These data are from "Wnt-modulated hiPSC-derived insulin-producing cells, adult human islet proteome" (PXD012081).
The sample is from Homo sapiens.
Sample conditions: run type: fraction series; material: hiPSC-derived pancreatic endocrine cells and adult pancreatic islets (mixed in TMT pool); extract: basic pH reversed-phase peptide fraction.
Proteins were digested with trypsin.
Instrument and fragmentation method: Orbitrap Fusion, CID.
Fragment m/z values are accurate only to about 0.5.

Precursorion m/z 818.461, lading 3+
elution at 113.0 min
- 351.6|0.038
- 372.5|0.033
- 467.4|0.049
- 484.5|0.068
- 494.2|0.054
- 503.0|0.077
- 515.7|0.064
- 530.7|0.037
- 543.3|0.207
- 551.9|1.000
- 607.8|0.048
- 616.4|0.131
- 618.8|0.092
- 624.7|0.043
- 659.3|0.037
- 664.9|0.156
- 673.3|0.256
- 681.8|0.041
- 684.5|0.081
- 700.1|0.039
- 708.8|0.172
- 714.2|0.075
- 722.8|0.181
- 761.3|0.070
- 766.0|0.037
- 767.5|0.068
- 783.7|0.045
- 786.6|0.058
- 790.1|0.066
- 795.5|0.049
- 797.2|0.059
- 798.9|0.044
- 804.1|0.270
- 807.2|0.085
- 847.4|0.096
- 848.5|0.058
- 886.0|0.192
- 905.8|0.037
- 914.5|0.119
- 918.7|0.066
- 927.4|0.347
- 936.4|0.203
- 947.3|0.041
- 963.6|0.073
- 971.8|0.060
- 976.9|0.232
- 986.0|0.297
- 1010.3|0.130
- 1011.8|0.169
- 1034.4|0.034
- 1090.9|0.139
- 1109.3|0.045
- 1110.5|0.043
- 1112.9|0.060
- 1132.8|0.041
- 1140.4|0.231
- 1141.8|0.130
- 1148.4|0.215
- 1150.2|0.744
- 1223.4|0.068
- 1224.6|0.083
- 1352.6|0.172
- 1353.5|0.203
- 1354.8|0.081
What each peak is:
684.5 y6
847.4 y7 +Y
1010.3 y8 +Y
1109.3 y9 +V
1223.4 y10 +N
1352.6 y11 +E
673.3 b7^2
722.8 b8^2 +V
804.1 b9^2 +Y
936.4 b11^2 +YT
986.0 b12^2 +V
1090.9 b14^2 +PL
1140.4 b15^2 +V
927.4 b11-18^2 or b11-17^2
976.9 b12-17^2 or b12-18^2
848.5 y7 M+1
Sequences that fit:
1) (tmt)-K(tmt)RGWDENVYYTVPLVR (confidence 99%)
Formula: C108[13C]8H179N27[15N]2O29
Monoisotopic mass: 2452.3633 Da
Explained intensity: 34%
Backbone bonds with an ion: 10 of 15
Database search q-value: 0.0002
Protein match: Protein NipSnap homolog 1 (NIPSNAP1, Q9BPW8)
Protein positions: 253-268
Measured neutral mass: 2452.361 Da
Order taken from the database: K1-D5, P13-L14